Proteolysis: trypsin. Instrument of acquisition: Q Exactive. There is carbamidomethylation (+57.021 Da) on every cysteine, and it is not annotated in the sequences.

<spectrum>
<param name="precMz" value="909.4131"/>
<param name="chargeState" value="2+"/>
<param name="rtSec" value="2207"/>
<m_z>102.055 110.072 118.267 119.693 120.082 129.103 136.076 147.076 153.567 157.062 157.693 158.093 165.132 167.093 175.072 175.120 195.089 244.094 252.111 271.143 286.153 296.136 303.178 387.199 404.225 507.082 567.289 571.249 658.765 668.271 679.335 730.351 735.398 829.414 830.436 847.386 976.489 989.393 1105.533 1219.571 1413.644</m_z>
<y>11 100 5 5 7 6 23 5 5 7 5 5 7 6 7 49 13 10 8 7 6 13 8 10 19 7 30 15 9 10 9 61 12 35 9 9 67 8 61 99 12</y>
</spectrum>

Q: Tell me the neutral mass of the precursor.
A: 1816.812 Da, calculated as (m/z − 1.00728) × 2.

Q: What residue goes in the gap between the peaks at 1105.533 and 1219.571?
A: Here the gap is 114.038, a match for asparagine (N) with its residue mass of 114.043.

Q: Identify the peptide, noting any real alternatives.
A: SSETGHNEFVYYTQR
Match confidence: 0.99

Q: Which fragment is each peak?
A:
175.12 → y1 +R
303.18 → y2 +Q
404.23 → y3 +T
567.29 → y4 +Y
730.35 → y5 +Y
829.41 → y6 +V
976.49 → y7 +F
1105.53 → y8 +E
1219.57 → y9 +N
1413.64 → y11 +GH
175.07 → b2 +SS
989.39 → b9
158.09 → y1-NH3
286.15 → y2-NH3
387.20 → y3-NH3
157.06 → b2-H2O
147.08 → a2
167.09 → internal-GH-CO
195.09 → internal-GH
244.09 → internal-NE
252.11 → internal-HN
296.14 → internal-TGH
102.06 → E immonium
110.07 → H immonium
120.08 → F immonium
136.08 → Y immonium

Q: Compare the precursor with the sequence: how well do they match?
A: Calculated m/z: 909.4081; error: +5.5 ppm.